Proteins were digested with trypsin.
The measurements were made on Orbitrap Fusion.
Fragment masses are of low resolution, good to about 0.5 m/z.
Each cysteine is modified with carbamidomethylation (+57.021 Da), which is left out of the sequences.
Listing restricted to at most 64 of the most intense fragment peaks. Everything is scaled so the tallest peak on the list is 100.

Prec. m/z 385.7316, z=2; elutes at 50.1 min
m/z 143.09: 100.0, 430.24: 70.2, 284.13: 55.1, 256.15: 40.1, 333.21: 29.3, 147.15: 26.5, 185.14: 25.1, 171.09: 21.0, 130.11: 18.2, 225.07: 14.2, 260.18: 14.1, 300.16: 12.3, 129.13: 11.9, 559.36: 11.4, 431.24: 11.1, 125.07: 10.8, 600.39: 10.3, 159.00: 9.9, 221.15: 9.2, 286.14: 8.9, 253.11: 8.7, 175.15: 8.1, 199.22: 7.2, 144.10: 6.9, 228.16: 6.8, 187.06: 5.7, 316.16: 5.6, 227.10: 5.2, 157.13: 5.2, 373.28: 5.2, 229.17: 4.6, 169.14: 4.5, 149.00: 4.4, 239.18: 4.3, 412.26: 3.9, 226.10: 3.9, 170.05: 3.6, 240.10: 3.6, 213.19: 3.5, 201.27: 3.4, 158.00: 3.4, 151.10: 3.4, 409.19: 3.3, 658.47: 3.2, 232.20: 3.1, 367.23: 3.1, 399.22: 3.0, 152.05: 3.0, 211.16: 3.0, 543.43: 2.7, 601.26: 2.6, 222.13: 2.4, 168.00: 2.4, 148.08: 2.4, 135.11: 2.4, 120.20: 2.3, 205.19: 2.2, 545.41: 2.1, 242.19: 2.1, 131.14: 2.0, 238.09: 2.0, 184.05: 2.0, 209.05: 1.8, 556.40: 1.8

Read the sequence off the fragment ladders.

Taking the precursor at m/z 385.7316 with its charge of 2+, we get a neutral mass of 769.449 Da.

y fragments, read from the C-terminus, starting with one water and one proton (19.018):
y1 147.15: +128.13 = K/Q
y2 333.21: +186.06 = W
y3 430.24: +97.03 = P
y4 543.43: +113.19 = L/I
y5 600.39: +56.96 = G
Between the last y ion and the whole peptide (MH+): 170.07 = possibly A + V, or G + L/I

b series (read from the N-terminus; start 1.007, a proton):
b2 171.09: +170.08 = possibly A + V, or G + L/I
b3 228.16: +57.07 = G

That gives [170.08 Da]GLPW(K/Q); these steps do not settle the rest. Leu and Ile weigh the same, so both are written L.

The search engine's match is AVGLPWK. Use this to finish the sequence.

170.08 = AV (calculated 170.106)
The peptide's calculated mass is 769.449 Da.

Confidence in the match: secure
Peaks accounted for:
129.13 y1-H2O
130.11 y1-NH3
143.09 a2
147.15 y1
159.00 imm W
171.09 b2
228.16 b3
316.16 y2-NH3
333.21 y2
412.26 y3-H2O
430.24 y3
431.24 y3 13C
543.43 y4
600.39 y5
601.26 y5 13C